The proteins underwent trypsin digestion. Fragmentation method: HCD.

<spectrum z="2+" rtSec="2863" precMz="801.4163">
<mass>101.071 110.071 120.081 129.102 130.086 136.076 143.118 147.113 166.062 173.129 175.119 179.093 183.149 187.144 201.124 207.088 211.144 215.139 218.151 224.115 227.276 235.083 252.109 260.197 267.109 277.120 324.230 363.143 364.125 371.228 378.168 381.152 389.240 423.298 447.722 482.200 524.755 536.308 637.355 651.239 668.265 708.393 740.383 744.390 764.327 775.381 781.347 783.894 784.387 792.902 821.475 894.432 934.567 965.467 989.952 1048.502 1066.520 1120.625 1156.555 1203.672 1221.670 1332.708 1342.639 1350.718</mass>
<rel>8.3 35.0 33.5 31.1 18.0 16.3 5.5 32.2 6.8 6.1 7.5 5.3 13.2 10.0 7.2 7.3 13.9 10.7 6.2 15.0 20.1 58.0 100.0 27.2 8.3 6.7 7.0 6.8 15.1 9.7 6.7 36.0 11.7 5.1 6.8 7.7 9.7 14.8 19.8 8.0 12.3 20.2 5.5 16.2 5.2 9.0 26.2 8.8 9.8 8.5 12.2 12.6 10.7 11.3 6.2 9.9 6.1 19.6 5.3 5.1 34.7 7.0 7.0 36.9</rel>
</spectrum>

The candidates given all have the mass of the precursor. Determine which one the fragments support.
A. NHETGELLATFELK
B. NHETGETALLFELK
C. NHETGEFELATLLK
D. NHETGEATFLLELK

A; NHETGELLATFELK. Matched fragment ions of the b and y series: 22 for A, 15 for B, 12 for C and 13 for D.

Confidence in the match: 99%
Explained peaks: 252.11 b2; 235.08 b2-NH3; 1350.72 y12; 381.15 b3; 110.07 immonium H; 1221.67 y11; 120.08 immonium F; 147.11 y1; 129.10 y1-H2O; 260.20 y2; 781.35 b7; 708.39 y6; 637.36 y5; 1120.63 y10; 130.09 y1-NH3; 744.39 y13++; 364.13 b3-NH3; 224.12 a2; 536.31 y4; 894.43 b8; 668.27 b6; 821.48 y7; 389.24 y3; 965.47 b9; 934.57 y8; 1048.50 b10-H2O; 371.23 y3-H2O; 524.76 b10-H2O++; 792.90 precursor-NH3++; 267.11 internal-HE; 651.24 b6-NH3; 482.20 b4; 1332.71 y12-H2O; 1342.64 b12; 363.14 b3-H2O; 447.72 b8++; 378.17 internal-TFE; 277.12 internal-FE; 1066.52 b10; 764.33 b7-NH3; 1203.67 y11-H2O